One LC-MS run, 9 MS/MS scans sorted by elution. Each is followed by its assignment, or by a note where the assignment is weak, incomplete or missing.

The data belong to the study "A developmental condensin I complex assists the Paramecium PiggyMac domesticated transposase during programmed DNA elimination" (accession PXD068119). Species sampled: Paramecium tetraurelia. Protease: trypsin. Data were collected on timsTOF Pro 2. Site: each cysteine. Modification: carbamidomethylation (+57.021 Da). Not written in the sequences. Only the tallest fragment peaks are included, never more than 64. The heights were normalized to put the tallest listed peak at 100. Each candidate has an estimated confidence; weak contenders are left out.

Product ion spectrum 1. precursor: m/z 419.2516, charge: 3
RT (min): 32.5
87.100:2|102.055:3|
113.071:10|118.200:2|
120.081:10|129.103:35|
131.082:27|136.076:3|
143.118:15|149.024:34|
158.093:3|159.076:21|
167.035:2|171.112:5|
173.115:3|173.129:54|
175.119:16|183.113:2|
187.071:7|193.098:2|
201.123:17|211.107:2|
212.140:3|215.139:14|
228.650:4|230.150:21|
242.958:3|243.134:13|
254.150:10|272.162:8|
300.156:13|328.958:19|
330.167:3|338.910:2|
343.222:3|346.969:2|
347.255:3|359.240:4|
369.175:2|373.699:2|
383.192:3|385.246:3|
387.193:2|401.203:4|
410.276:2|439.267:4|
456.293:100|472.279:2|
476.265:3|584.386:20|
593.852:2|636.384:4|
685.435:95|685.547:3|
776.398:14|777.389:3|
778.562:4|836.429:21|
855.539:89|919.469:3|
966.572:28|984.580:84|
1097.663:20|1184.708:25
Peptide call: ASIEGITKPAIR
Chance of being right: 99%
Bond coverage: 9 of 11 | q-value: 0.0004 | Protein's organism: Paramecium tetraurelia | Precursor neutral mass: 1254.733 Da | Order taken from the database: G5-I6, A10-I11
Peaks accounted for: 456.293 y4+ | 685.435 y6+ | 855.539 y8+ | 984.580 y9+ | 173.129 internal SI-CO | 966.572 y9-H2O+ | 131.082 a2+ | 1184.708 y11+ | 159.076 b2+ | 230.150 internal TK | 584.386 y5+ | 1097.663 y10+ | 201.123 internal SI | 175.119 y1+ | 143.118 internal GI-CO | 215.139 internal IT | 243.134 internal IE | 300.156 internal IEG | 254.150 b3-H2O+ | 272.162 b3+ | 187.071 internal EG | 171.112 internal GI | 359.240 y3+ | 439.267 y4-NH3+ | 228.650 y4++ | 401.203 b4+ | 476.265 b10-NH3++ | 383.192 b4-H2O+ | 343.222 y6++ | 212.140 internal TK-H2O | 102.055 imm. E | 330.167 internal SIE | 158.093 y1-NH3+ | 183.113 internal SI-H2O | 410.276 internal KPAI

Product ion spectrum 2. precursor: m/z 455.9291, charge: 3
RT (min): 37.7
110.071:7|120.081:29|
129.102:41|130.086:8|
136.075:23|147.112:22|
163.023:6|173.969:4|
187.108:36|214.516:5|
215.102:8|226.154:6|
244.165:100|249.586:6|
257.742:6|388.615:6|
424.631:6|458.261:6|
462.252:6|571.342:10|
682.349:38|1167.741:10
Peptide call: DVKPQNIIVDPK
Chance of being right: 95%
Bond coverage: 6 of 11 | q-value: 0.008 | Precursor neutral mass: 1364.765 Da | Order taken from the database: D1-V2, K3-N6, V9-D10
Peaks accounted for: 244.165 y2+ | 129.102 y1-H2O+ | 682.349 b6+ | 187.108 a2+ | 147.112 y1+ | 571.342 y5+ | 130.086 y1-NH3+ | 215.102 b2+ | 458.261 y4+ | 226.154 y2-H2O+

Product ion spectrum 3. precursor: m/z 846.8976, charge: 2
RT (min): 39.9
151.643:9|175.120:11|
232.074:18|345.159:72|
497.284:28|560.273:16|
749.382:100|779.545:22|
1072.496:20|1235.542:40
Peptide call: CALIYGQM[Oxidation]NEPPGAR
Chance of being right: 90%
Bond coverage: 6 of 14 | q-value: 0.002 | Precursor neutral mass: 1691.781 Da | Order taken from the database: C1-A2, G6-E10, P11-A14
Peaks accounted for: 345.159 b3+ | 1235.542 y11+ | 497.284 y5+ | 1072.496 y10+ | 232.074 b2+ | 175.120 y1+

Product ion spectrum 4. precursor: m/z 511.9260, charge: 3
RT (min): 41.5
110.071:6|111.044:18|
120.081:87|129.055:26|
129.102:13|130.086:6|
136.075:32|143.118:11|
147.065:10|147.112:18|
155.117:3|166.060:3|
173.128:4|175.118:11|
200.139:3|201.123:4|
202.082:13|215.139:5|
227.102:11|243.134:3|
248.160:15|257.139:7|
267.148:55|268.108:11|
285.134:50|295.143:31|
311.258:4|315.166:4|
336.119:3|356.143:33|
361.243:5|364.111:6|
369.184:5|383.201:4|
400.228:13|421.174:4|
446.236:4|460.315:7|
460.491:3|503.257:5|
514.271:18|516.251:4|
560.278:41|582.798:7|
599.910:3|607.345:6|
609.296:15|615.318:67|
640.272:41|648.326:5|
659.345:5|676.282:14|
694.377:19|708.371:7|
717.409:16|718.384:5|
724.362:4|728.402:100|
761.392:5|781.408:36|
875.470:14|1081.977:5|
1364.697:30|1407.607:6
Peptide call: FHPEEISSM[Oxidation]VLTK
Chance of being right: 99%
Bond coverage: 9 of 12 | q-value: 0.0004 | Precursor neutral mass: 1532.756 Da | Order taken from the database: F1-H2, P3-E5
Peaks accounted for: 120.081 imm. F | 285.134 b2+ | 640.272 b5+ | 781.408 y7+ | 356.143 internal PEE | 694.377 y6+ | 147.112 y1+ | 717.409 y7-CH4SO+ | 248.160 y2+ | 129.102 y1-H2O+ | 460.315 y4+ | 257.139 a2+ | 130.086 y1-NH3+ | 110.071 imm. H | 607.345 y5+ | 361.243 y3+ | 421.174 internal SSM[Oxidation]V

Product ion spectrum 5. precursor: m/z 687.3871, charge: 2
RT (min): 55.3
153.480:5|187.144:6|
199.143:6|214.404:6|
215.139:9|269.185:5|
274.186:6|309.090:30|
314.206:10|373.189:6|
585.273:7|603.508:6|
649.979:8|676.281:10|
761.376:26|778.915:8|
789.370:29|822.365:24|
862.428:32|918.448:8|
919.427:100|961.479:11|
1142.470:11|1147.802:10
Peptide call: TLVVVGTVTDDVR
Chance of being right: 90%
Bond coverage: 5 of 12 | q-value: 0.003 | Precursor neutral mass: 1372.760 Da | Order taken from the database: T1-L2, G6-D11, V12-R13
Peaks accounted for: 862.428 y8+ | 961.479 y9+ | 314.206 b3+ | 215.139 b2+ | 274.186 y2+ | 187.144 a2+

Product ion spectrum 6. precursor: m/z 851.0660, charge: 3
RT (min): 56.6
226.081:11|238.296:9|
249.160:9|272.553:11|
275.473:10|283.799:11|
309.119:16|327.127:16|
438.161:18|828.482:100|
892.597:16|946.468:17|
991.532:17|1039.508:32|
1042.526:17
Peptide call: ENTEGEYSGVEHEVYPGVVESIK
Chance of being right: 60%
Precursor neutral mass: 2550.176 Da
Peaks accounted for: 828.482 y8+ | 1039.508 y19++ | 946.468 y17++ | 991.532 y9+ | 327.127 b3-H2O+ | 226.081 b2-H2O+

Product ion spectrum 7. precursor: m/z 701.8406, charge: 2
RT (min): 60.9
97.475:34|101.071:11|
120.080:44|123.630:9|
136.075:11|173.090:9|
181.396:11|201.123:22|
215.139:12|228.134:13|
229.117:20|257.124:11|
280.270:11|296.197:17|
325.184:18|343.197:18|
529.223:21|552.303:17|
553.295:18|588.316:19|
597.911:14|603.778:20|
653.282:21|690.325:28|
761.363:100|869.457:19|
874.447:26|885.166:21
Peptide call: DIDNALATGNWGR
Chance of being right: 90%
Bond coverage: 4 of 12 | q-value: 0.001 | Precursor neutral mass: 1401.667 Da | Order taken from the database: D1-I2, D3-A5, T8-R13
Peaks accounted for: 761.363 y7+ | 690.325 y6+ | 874.447 y8+ | 201.123 a2+ | 529.223 b5+ | 229.117 b2+ | 343.197 internal LATG

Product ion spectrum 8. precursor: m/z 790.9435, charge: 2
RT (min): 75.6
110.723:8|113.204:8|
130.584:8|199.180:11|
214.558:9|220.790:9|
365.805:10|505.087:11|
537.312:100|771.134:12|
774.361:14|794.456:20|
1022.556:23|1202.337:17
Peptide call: LLGQFDLSGIPPAPR
Chance of being right: 60%
Precursor neutral mass: 1579.872 Da
Peaks accounted for: 537.312 y5+ | 1022.556 y10+ | 794.456 y8+ | 199.180 a2+

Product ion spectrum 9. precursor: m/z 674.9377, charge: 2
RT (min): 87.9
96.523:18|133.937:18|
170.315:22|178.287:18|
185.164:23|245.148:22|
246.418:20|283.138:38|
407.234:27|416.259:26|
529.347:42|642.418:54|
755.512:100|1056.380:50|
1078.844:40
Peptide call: IVPGQVLILLAGR
Chance of being right: 90%
Bond coverage: 4 of 12 | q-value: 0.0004 | Protein's organism: Paramecium tetraurelia | Precursor neutral mass: 1347.861 Da | Order taken from the database: I1-V6, L10-R13
Peaks accounted for: 755.512 y7+ | 642.418 y6+ | 529.347 y5+ | 283.138 internal PGQ | 416.259 y4+ | 185.164 a2+